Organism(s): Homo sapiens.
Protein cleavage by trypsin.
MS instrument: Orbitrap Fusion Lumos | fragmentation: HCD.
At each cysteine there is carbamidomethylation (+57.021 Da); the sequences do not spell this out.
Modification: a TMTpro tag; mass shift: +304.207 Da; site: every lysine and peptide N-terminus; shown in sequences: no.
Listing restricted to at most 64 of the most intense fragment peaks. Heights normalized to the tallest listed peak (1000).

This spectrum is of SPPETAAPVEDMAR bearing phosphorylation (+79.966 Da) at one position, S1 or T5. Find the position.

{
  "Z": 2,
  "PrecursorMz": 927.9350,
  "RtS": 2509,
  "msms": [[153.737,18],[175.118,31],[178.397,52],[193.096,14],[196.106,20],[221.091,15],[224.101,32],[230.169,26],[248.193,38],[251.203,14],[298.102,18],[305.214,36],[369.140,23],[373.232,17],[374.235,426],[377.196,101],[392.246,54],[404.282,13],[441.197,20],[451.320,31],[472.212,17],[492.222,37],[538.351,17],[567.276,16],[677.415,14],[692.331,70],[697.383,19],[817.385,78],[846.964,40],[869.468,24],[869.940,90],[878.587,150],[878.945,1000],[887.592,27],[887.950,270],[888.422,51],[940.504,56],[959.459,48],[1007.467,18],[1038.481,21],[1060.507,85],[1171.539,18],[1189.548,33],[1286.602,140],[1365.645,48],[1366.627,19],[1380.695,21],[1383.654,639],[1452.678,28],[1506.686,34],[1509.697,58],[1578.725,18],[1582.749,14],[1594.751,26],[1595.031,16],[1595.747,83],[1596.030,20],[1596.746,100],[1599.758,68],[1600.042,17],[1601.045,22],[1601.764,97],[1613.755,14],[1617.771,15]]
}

When tested against y10 at 1060.507, y12 at 1286.602 and y13 at 1383.654, the placement at S1 holds and the placement at T5 does not. It sits on S1: S(ph)PPETAAPVEDMAR.

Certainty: 0.99
Assignments:
m/z 175.118: y1
m/z 305.214: intact tag
m/z 377.196: y3
m/z 441.197: int. PVED
m/z 472.212: b1
m/z 492.222: y4
m/z 567.276: int. PPETAA
m/z 692.331: y13^2+
m/z 697.383: b4-H3PO4
m/z 817.385: y7
m/z 869.468: b6-H3PO4
m/z 878.945: precursor-H3PO4^2+
m/z 888.422: y8
m/z 940.504: b7-H3PO4
m/z 959.459: y9
m/z 1038.481: b7
m/z 1060.507: y10
m/z 1171.539: y11-H2O
m/z 1189.548: y11
m/z 1286.602: y12
m/z 1365.645: y13-H2O
m/z 1366.627: y13-NH3
m/z 1380.695: b11-H3PO4
m/z 1383.654: y13